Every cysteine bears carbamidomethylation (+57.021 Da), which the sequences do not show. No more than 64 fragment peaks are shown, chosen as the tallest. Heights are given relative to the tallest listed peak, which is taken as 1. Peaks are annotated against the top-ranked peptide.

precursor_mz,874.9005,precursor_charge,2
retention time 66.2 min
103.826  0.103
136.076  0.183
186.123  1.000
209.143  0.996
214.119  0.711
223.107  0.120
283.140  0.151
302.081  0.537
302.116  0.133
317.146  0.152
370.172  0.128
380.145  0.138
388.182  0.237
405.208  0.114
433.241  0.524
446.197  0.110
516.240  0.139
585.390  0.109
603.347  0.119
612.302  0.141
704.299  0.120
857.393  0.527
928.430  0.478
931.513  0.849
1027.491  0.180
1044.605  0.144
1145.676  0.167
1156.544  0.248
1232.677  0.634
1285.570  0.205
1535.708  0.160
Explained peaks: a2 = 186.12, b2 = 214.12, y8 = 857.39, y9 = 928.43, y11 = 1156.54, y12 = 1285.57, imm. Y = 136.08, y10 = 1027.49, y14 = 1535.71, b3-H2O = 283.14, y6 = 612.30, int(SYE) = 380.15, b6-H2O = 704.30, b4-H2O = 446.20
Likeliest peptide: NVSYEEVANMAHEGAK - probable, 90%
Mods: none
Elemental formula: C73H113N21O27S
Error: +1.7 ppm
Intensity explained: 46%
Bonds covered: 7 of 15
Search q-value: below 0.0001
Likely co-fragmented peptide: TSQAQSTIGTAVAVSQAK (2+), giving b3 = 317.15, b4 = 388.18, y4 = 433.24, b5 = 516.24, y6 = 603.35, y11 = 1044.61, y13 = 1232.68

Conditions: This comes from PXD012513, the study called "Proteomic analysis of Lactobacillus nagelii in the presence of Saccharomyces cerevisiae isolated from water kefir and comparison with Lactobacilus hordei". The sample: organism: Liquorilactobacillus hordei; strain: TMW 1.1822; material: whole culture cells; treatment: none (single culture); time: 10 hour; medium: water kefir medium. Digested with trypsin. The instrument in this experiment was Q Exactive HF; ions were fragmented by HCD.